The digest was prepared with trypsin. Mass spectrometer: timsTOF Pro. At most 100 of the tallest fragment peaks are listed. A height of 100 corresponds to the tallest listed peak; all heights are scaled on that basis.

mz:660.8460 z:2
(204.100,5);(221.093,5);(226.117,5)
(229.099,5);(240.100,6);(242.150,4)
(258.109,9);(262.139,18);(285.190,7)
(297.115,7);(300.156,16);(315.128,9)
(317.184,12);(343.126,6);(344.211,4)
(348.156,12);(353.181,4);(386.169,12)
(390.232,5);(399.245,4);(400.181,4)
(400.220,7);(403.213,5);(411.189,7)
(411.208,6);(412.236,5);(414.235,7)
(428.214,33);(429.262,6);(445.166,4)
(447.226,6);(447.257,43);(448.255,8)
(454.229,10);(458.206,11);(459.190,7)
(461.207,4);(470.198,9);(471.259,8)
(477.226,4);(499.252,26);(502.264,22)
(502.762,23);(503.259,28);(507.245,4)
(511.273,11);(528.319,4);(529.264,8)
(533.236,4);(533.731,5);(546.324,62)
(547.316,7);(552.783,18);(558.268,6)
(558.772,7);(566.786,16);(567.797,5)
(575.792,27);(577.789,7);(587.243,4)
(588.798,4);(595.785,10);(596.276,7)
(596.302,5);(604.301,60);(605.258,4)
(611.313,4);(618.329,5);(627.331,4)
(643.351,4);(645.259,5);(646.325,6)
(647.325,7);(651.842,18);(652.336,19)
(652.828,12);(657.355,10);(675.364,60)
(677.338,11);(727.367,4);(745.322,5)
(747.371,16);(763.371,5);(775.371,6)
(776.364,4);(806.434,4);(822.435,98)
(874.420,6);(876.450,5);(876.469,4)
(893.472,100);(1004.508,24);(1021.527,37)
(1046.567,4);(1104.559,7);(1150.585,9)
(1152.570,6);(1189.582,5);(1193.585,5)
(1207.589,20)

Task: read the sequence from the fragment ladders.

Precursor m/z = 660.8460, charge = 2+, neutral mass = 1319.677 Da.

y-ion ladder, read starting at the C-terminus, from H2O plus a proton (19.018):
y2 262.139: +243.121 = a gap that may be D + K, or R + S (this step gives no order)
y3 390.232: +128.093 = K
y4 447.257: +57.025 = G
y5 546.324: +99.067 = V
y6 675.364: +129.040 = E
y7 822.435: +147.071 = F
y8 893.472: +71.037 = A
y9 1021.527: +128.055 = Q
y10 1150.585: +129.058 = E
y11 1207.589: +57.004 = G
The whole peptide (MH+) lies 113.10 above the last y ion, matching L/I

Starting from a proton (1.007), the b series reads from the N-terminus:
b? 300.156: +299.149 = a gap that may be L/I + W (this step gives no order)
b? 428.214: +128.058 = Q
b? 499.252: +71.038 = A
b? 646.325: +147.073 = F
b? 775.371: +129.046 = E
b? 874.420: +99.049 = V

Partial sequence: LGEQAFEVGK<gap 243.121>. I and L are not distinguished.

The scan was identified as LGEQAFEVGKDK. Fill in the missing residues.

DK accounts for the 243.121 gap (calc. 243.122).
Calculated mass 1319.672 Da; observed 1319.677 Da.

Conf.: 0.99
Explained peaks:
| m/z | ion |
|---|---|
| 262.14 | y2 |
| 390.23 | y3 |
| 447.26 | y4 |
| 546.32 | y5 |
| 675.36 | y6 |
| 822.44 | y7 |
| 893.47 | y8 |
| 1021.53 | y9 |
| 511.27 | y9^2 |
| 1150.59 | y10 |
| 575.79 | y10^2 |
| 1207.59 | y11 |
| 604.30 | y11^2 |
| 300.16 | b3 |
| 428.21 | b4 |
| 499.25 | b5 |
| 646.33 | b6 |
| 775.37 | b7 |
| 874.42 | b8 |
| 528.32 | y5-H2O |
| 657.36 | y6-H2O |
| 403.21 | y7-NH3^2 |
| 876.45 | y8-NH3 |
| 1004.51 | y9-NH3 |
| 502.26 | y9-H2O^2 |
| 502.76 | y9-NH3^2 |
| 566.79 | y10-H2O^2 |
| 1189.58 | y11-H2O |
| 595.79 | y11-NH3^2 |
| 411.19 | b4-NH3 |
| 400.22 | a4 |
| 471.26 | a5 |
| 618.33 | a6 |
| 747.37 | a7 |
| 651.84 | parent-H2O^2 |
| 652.34 | parent-NH3^2 |
| 240.10 | int(EQ-H2O) |
| 258.11 | int(EQ) |
| 285.19 | int(VGK) |
| 315.13 | int(GEQ) |
| 348.16 | int(AFE) |
| 386.17 | int(GEQA) |
| 414.24 | int(EVGK) |
| 447.23 | int(AFEV) |